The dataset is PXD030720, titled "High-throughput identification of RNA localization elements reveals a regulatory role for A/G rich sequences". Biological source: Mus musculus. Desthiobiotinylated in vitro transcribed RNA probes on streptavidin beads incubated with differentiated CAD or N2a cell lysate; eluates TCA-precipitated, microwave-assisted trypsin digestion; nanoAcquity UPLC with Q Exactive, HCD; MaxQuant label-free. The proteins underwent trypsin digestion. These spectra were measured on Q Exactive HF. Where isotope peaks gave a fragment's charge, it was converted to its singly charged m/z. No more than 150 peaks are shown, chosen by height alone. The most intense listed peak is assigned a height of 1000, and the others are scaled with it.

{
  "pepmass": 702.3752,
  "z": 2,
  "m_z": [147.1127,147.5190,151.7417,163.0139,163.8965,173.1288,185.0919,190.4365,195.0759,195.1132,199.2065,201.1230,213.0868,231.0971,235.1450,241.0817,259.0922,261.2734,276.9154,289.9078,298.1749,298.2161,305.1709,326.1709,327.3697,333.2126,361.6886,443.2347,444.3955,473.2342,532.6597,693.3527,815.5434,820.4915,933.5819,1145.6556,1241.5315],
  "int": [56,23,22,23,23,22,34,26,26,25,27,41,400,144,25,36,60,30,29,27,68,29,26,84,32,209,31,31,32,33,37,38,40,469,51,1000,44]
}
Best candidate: EEPDIFQLVSVK
Conf.: 0.90
Formula: C64H102N14O21 | Precursor error: +1.0 ppm | Bonds covered: 5 of 11 | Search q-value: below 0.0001 | Neutral mass: 1402.736 Da | Order taken from the database: P3-D4, F6-V9, S10-V11
Annotated peaks: 147.1127 y1+ | 333.2126 y3+ | 820.4915 y7+ | 933.5819 y8+ | 1145.6556 y10+ | 259.0922 b2+ | 241.0817 b2-H2O+ | 231.0971 a2+ | 185.0919 internal PD-CO | 213.0868 internal PD | 326.1709 internal PDI